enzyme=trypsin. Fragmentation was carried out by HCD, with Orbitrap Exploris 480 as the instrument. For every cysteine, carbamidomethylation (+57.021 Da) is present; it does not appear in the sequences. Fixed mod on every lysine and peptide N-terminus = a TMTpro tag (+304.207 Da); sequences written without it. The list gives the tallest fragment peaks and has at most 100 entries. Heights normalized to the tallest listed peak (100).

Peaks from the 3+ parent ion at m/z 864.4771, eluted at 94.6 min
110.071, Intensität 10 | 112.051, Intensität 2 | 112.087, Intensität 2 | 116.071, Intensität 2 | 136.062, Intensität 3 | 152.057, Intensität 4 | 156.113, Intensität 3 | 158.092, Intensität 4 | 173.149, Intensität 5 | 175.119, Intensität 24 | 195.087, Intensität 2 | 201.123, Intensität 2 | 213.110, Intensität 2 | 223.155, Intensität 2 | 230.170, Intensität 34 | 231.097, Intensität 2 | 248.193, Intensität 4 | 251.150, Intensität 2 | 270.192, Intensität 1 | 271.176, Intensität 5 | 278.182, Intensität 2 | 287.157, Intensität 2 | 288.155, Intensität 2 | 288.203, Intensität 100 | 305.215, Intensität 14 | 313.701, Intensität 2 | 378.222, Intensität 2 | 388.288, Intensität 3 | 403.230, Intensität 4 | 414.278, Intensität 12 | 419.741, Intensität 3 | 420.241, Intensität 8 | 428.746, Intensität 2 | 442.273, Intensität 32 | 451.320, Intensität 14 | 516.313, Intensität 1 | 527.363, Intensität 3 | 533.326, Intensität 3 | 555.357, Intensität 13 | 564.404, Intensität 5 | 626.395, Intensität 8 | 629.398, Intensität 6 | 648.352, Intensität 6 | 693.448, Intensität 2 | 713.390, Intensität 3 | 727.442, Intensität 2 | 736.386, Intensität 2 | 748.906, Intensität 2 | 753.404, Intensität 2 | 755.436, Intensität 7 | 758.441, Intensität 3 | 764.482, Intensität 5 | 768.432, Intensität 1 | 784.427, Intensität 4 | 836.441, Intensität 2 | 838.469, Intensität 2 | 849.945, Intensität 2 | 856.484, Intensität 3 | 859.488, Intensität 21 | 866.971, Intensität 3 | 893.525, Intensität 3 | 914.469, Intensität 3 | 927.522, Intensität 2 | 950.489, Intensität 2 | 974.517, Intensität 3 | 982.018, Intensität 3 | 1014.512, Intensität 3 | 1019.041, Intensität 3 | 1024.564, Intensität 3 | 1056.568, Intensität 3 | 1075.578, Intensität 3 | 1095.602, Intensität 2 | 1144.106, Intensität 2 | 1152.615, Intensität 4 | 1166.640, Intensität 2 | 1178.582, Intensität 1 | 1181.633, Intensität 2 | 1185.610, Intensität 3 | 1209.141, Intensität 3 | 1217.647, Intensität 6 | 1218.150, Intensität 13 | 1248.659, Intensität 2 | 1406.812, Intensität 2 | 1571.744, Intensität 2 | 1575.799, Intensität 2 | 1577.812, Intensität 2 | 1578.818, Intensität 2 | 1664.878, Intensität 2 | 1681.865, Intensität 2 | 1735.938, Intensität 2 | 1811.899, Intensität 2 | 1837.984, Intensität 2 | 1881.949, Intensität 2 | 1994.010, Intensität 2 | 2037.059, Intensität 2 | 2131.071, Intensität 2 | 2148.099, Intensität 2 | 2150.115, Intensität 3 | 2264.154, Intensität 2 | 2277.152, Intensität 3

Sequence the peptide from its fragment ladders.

The 3+ precursor ion, m/z 864.4771, has neutral mass 2590.409 Da.

y ions: C-terminus first, starting mass water plus a proton (19.018):
y1 175.119: +156.101 = R
y2 288.203: +113.084 = L/I
y3 403.230: +115.027 = D
y4 516.313: +113.083 = L/I
y5 629.398: +113.085 = L/I
y6 758.441: +129.043 = E
y7 859.488: +101.047 = T
y8 974.517: +115.029 = D
y9 1406.812: +432.295 = K(+304.21)
y? 1735.938: +329.126 = residues left unassigned
y? 2037.059: +301.121 = perhaps D + W (order unknown)
Subtract the last y ion from the whole peptide (MH+): 554.36 = perhaps H + L/I, after taking off the terminal +304.21 (order unknown)

With a proton (1.007) as the starting point, the b ladder from the N-terminus reads:
b1 442.273: +441.266 = H with the terminal +304.21
b2 555.357: +113.084 = L/I
b3 626.395: +71.038 = A
b4 755.436: +129.041 = E
b5 856.484: +101.048 = T
b6 927.522: +71.038 = A
b7 1056.568: +129.046 = E
b8 1185.610: +129.042 = E

Match: HLAETAEEKDTELLDLR, calculated mass 2590.410 Da. The ladders do not distinguish L from I.

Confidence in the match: 99%
Fragment ions:
110.071	H immonium
112.087	R-NH3 immonium
158.092	y1-NH3
175.119	y1
231.097	int(ET)
270.192	y2-H2O
271.176	y2-NH3
278.182	b2^2
288.203	y2
305.215	cleaved tag
313.701	b3^2
378.222	b4^2
403.230	y3
414.278	a1
419.741	b5-H2O^2
428.746	b5^2
442.273	b1
516.313	y4
527.363	a2
555.357	b2
626.395	b3
629.398	y5
727.442	a4
755.436	b4
758.441	y6
768.432	y10^2
838.469	b5-H2O
856.484	b5
859.488	y7
866.971	b10^2
927.522	b6
974.517	y8
982.018	b12^2
1019.041	y15^2
1056.568	b7
1075.578	y16^2
1144.106	b15-NH3^2
1152.615	b15^2
1185.610	b8
1406.812	y9
1735.938	y12
2037.059	y15